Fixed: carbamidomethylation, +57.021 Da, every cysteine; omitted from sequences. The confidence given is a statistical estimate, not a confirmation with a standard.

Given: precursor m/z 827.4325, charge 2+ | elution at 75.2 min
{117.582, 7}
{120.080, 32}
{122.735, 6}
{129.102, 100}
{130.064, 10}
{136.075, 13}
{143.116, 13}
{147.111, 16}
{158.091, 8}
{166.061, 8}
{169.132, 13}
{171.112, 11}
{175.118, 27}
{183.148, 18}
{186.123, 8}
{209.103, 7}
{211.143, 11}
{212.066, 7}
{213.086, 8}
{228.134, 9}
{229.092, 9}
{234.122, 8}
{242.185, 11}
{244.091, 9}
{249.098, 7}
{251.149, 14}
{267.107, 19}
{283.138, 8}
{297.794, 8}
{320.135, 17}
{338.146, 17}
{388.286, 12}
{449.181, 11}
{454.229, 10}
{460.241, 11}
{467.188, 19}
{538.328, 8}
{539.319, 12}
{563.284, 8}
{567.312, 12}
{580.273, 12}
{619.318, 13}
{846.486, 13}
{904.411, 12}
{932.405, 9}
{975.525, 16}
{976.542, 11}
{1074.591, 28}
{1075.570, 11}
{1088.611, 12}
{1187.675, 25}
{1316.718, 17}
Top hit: EAHELVETVQMVLR
Assignment confidence: very likely
PTMs: none; Error: -3.1 ppm; Share of listed intensity explained: 28%; Backbone bonds with an ion: 6 of 13; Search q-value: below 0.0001
Interpreted peaks:
175.12,y1
846.49,y7
975.53,y8
1074.59,y9
1187.68,y10
1316.72,y11
338.15,b3
467.19,b4
580.27,b5
158.09,y1-NH3
320.14,b3-H2O
449.18,b4-H2O

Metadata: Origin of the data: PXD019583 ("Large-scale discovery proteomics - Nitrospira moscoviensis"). The analysed material came from Nitrospira moscoviensis. Sample conditions: run type: fraction series; strain: M-1; genome: NZ_CP011801.1; material: cells; medium: NOB mineral salts medium with nitrite; setting: membrane bioreactor, steady state; extract: soluble protein fraction, high pH reversed-phase fractionated; fraction: high pH fraction 6. Digest: trypsin. The spectra were recorded on Q Exactive.